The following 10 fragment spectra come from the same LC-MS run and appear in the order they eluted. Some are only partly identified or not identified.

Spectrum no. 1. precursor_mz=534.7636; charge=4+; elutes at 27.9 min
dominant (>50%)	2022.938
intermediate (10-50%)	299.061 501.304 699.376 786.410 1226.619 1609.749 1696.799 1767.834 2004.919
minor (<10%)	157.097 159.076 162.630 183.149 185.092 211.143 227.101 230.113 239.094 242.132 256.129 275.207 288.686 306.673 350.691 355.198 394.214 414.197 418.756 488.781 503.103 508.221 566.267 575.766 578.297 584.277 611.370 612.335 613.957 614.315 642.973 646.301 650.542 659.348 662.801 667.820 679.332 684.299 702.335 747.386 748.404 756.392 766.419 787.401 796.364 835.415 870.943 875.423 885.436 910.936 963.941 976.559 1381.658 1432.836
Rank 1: LPSAASPMHTS(ph)PLHQPEKK
Certainty: 80%
Alternatives: LPSAASPMHT(ph)SPLHQPEKK (prob. 15%)
Precursor neutral mass: 2135.025 Da
Identified fragments (top candidate): 157.097: int(PS-CO); 159.076: int(SA); 183.149: a2; 185.092: int(PS); 211.143: b2; 227.101: int(PE); 230.113: int(SAA); 256.129: int(PSA); 275.207: y2; 306.673: y5-NH3²⁺; 355.198: int(PEK); 414.197: int(PSAAS); 488.781: y8²⁺; 501.304: y4; 566.267: y14³⁺; 612.335: y5-NH3; 748.404: y6-H2O; 756.392: y13-H3PO4²⁺; 766.419: y6; 870.943: y16-H3PO4²⁺; 976.559: y8; 1381.658: y11; 1609.749: y13; 1767.834: y15; 2004.919: y18-H2O; 2022.938: y18

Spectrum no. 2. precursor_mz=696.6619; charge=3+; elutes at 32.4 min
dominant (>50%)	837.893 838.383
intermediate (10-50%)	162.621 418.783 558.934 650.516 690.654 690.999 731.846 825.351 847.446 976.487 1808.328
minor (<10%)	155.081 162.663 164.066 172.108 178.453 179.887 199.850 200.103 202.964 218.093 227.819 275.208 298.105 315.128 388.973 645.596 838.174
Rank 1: QADVPDAAESQETDQIDKK
Certainty: 90%
Alternatives: none
Modifications: none; Elemental formula: C85H138N24O37; Precursor error: -0.8 ppm; Matched intensity: 44%; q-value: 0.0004; Precursor neutral mass: 2086.964 Da
Identified fragments: 172.108: a2; 200.103: b2; 275.208: y2; 298.105: b3-NH3; 315.128: b3; 690.654: p-H2O³⁺; 731.846: y13²⁺; 837.893: y15²⁺; 847.446: y7; 976.487: y8

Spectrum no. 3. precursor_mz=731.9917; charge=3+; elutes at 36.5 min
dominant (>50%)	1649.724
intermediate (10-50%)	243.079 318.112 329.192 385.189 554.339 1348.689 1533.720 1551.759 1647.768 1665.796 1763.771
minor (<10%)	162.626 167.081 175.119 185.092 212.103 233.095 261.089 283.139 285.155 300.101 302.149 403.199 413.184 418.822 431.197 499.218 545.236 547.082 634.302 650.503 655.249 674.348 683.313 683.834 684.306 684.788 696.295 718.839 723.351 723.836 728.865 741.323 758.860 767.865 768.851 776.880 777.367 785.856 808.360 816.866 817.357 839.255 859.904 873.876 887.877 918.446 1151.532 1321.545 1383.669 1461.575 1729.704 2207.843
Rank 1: EMGINPANTDNTQSS(ph)PKPGR
Certainty: 75%
Alternatives: EMGINPANTDNTQS(ph)SPKPGR (prob. 20%)
Precursor neutral mass: 2192.953 Da
Identified fragments (top candidate): 175.119: y1; 212.103: int(NP); 233.095: a2; 243.079: b2-H2O; 261.089: b2; 283.139: int(NPA); 285.155: int(GIN); 300.101: b3-H2O; 318.112: b3; 329.192: y3; 403.199: a4; 413.184: b4-H2O; 431.197: b4; 545.236: b5; 554.339: y5; 684.306: y12²⁺; 696.295: b7-NH3; 741.323: y13²⁺; 808.360: y7; 816.866: y15-NH3²⁺; 873.876: y16-NH3²⁺; 918.446: y18-H3PO4²⁺; 1151.532: y10; 1383.669: y13-H3PO4; 1551.759: y15-H3PO4; 1649.724: y15; 1665.796: y16-H3PO4; 1763.771: y16

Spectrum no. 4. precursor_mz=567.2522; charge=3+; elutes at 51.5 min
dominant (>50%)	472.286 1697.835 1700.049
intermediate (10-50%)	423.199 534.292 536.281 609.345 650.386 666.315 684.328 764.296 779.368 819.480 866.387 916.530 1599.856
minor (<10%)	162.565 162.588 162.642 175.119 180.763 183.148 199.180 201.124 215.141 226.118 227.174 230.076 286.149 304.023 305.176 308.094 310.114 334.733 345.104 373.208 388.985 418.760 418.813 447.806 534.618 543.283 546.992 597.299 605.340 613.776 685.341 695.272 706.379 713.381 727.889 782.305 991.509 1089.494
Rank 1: DGHIINESTQNDDLE
Certainty: 90%
Alternatives: none
Modifications: none; Elemental formula: C68H106N20O31; Precursor error: +0.9 ppm; Matched intensity: 12%; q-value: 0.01; Precursor neutral mass: 1698.735 Da
Identified fragments: 310.114: b3; 423.199: b4; 536.281: b5; 779.368: b7; 866.387: b8

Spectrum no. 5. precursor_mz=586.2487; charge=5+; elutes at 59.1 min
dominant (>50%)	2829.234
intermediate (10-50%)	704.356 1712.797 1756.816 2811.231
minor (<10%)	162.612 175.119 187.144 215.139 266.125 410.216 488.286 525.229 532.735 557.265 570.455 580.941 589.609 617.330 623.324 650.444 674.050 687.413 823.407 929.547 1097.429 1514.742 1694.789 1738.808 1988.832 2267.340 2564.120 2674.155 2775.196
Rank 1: HQS(ph)SREQDDYMRDWTAHSEEIAR
Certainty: 45%
Alternatives: HQSS(ph)REQDDYMRDWTAHSEEIAR (prob. 30%); HQSSREQDDYMRDWT(ph)AHSEEIAR (prob. 15%); something unlisted (prob. 10%)
Precursor neutral mass: 2926.207 Da
Identified fragments (top candidate): 175.119: y1; 266.125: b2; 488.286: y4; 617.330: y5; 704.356: y6; 823.407: y7-H2O; 1988.832: b16-H3PO4; 2564.120: y21-H3PO4

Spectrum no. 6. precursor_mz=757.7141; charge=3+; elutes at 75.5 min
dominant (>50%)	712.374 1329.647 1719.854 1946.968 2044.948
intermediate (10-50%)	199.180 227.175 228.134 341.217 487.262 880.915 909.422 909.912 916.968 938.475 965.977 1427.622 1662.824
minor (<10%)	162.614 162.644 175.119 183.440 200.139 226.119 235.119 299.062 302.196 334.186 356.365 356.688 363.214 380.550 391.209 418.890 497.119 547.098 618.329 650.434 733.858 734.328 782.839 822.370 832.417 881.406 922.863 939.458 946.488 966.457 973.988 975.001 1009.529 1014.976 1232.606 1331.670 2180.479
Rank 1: IINLGPVHPGPAS(ph)PEPQPSGAR
Certainty: 99%
Alternatives: none
Modifications: phosphorylation on S13; Elemental formula: C97H156N29O32P; Precursor error: -0.2 ppm; Matched intensity: 82%; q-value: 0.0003; Precursor neutral mass: 2270.120 Da
Identified fragments: 175.119: y1; 199.180: a2; 200.139: int(IN-CO); 226.119: int(PQ); 227.175: b2; 228.134: int(IN); 235.119: int(HP); 334.186: int(PVH); 341.217: b3; 356.688: y7²⁺; 391.209: int(GPVH); 487.262: y5; 712.374: y7; 733.858: y15-H3PO4²⁺; 782.839: y15²⁺; 880.915: y17²⁺; 909.422: y18²⁺; 916.968: y19-H3PO4²⁺; 938.475: y9; 965.977: y19²⁺; 973.988: y20-H3PO4²⁺; 1232.606: y13-H3PO4; 1329.647: y14-H3PO4; 1427.622: y14; 1662.824: y17-H3PO4; 1719.854: y18-H3PO4; 1946.968: y20-H3PO4; 2044.948: y20

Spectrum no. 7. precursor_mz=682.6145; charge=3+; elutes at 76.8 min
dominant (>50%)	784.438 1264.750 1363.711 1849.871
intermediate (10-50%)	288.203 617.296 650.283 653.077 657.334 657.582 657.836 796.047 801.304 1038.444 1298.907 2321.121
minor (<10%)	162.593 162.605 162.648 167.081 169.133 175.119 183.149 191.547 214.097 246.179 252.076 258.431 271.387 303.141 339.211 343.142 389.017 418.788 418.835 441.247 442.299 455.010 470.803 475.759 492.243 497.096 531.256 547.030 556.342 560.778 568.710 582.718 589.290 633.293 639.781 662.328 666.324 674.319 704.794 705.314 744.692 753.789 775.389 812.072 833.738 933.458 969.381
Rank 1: S(ph)DSREDEVS(ph)PPMNPVVK
Certainty: 75%
Alternatives: SDS(ph)REDEVS(ph)PPMNPVVK (prob. 10%)
Precursor neutral mass: 2044.822 Da
Identified fragments (top candidate): 246.179: y2; 441.247: y8²⁺; 442.299: y4; 475.759: y9-H3PO4²⁺; 556.342: y5; 582.718: b10-H3PO4²⁺; 784.438: y7; 801.304: b7-H3PO4

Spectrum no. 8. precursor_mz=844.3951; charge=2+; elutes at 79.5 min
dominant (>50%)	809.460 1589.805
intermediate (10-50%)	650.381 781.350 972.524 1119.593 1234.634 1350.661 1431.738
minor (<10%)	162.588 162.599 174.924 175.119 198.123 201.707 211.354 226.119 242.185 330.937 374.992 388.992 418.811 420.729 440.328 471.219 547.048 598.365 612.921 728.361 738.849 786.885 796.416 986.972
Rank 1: S(ph)ASKDFYPNPNVLR
Certainty: 55%
Alternatives: SAS(ph)KDFYPNPNVLR (prob. 35%)
Precursor neutral mass: 1686.776 Da
Identified fragments (top candidate): 175.119: y1; 471.219: b5-H3PO4; 598.365: y5; 781.350: b7-H3PO4; 809.460: y7; 972.524: y8; 1119.593: y9; 1234.634: y10; 1431.738: y12-H2O

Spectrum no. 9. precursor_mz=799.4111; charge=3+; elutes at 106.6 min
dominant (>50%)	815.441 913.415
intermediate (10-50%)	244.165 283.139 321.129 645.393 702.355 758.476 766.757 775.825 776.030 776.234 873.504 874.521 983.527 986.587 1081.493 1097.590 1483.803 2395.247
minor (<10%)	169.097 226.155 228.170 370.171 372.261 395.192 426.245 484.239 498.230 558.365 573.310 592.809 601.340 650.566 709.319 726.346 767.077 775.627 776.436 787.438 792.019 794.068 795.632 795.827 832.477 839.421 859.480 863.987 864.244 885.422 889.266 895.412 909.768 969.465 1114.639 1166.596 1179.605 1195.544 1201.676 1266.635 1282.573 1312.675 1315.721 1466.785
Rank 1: SRLS(ph)FELPANSQLDLSSVKPK
Certainty: 65%
Alternatives: S(ph)RLSFELPANSQLDLSSVKPK (prob. 35%)
Precursor neutral mass: 2395.211 Da
Identified fragments (top candidate): 169.097: int(PA); 226.155: y2-H2O; 228.170: int(VK); 244.165: y2; 283.139: int(PAN); 370.171: int(PANS); 372.261: y3; 426.245: b4-H3PO4; 498.230: int(PANSQ); 558.365: y5; 573.310: b5-H3PO4; 592.809: b11-H3PO4²⁺; 601.340: y11²⁺; 645.393: y6; 702.355: b6-H3PO4; 758.476: y7; 766.757: p-H3PO4³⁺; 815.441: b7-H3PO4; 873.504: y8; 885.422: a7; 895.412: b7-H2O; 913.415: b7; 983.527: b9-H3PO4; 986.587: y9; 1081.493: b9; 1114.639: y10; 1195.544: b10; 1201.676: y11; 1282.573: b11; 1312.675: b12-H3PO4; 1315.721: y12; 1466.785: y14-NH3; 1483.803: y14

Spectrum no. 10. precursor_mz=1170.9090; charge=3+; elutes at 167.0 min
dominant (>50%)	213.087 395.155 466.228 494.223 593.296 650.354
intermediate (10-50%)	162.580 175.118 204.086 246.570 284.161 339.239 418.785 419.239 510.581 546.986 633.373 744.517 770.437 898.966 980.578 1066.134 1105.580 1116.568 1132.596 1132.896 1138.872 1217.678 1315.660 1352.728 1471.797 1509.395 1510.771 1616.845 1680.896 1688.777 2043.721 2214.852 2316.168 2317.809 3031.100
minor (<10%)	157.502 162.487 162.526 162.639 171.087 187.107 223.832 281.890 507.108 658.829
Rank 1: (pyro)-QAPDVVLDTLEPLKNPVSS(ph)EPAS(ph)PLHTIMIR
Certainty: 50%
Alternatives: (pyro)-QAPDVVLDTLEPLKNPVS(ph)SEPAS(ph)PLHTIMIR (prob. 40%)
Precursor neutral mass: 3509.705 Da
Identified fragments (top candidate): 175.118: y1; 284.161: int(PVS); 339.239: int(PLK); 395.155: b4; 419.239: y3; 466.228: a5; 494.223: b5; 593.296: b6; 633.373: y5; 770.437: y6; 980.578: y8; 1217.678: y11-H3PO4; 1315.660: y11; 1616.845: b15

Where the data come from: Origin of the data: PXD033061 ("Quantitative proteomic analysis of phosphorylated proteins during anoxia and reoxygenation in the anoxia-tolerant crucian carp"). Sample species: Carassius carassius. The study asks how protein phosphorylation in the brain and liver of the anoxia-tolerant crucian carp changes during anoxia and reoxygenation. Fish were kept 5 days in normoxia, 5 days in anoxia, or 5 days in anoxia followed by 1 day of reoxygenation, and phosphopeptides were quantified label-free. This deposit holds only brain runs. Conditions of this sample: material: brain; extract: phosphopeptides (TiO2 enrichment). The protein sample was treated with trypsin for digestion. The experiment used Q Exactive as its mass spectrometer.